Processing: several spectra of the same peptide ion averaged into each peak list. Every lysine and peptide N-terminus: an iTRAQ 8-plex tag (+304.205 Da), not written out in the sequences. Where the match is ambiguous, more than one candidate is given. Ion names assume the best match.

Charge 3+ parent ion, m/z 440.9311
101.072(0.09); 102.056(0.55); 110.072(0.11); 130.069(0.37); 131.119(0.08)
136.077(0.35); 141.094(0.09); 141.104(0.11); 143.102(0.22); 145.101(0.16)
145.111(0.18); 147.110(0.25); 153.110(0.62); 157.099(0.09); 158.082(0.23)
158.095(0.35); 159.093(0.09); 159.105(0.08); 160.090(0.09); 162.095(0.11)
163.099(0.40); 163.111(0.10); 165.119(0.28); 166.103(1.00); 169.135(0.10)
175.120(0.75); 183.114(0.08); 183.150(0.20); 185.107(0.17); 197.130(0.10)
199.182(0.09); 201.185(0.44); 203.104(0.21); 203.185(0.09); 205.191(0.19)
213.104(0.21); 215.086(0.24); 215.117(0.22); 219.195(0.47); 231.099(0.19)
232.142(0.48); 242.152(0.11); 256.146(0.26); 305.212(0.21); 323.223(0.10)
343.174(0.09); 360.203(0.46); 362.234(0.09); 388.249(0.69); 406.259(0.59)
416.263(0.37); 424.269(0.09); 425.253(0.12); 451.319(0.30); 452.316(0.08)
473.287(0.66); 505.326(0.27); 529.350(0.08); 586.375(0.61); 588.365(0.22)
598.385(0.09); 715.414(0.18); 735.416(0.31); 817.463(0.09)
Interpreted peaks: y1 175.120, y2 232.142, y3 360.203, y4 473.287, y5 586.375, y6 715.414, b1 406.259, b2 505.326, b4 735.416, y1-NH3 158.095, y2-NH3 215.117, y3-NH3 343.174, b3-H2O 588.365, imm. Q 101.072, imm. E 102.056, whole tag 305.212
Proposed sequence: TVTELLQGR
Confidence: firm
Next best: n/a
Formula: C50[13C]7H101N16[15N]O18; Calculated mass: 1319.7716 Da; Intensity explained: 37%; Protein match: Ribosomal protein S12 methylthiotransferase accessory factor YcaO (ycaO, P75838); Position in protein: 287-295; Residues the ladder does not order: none

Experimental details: The sample is from Escherichia coli. Peptide fragmentation: HCD.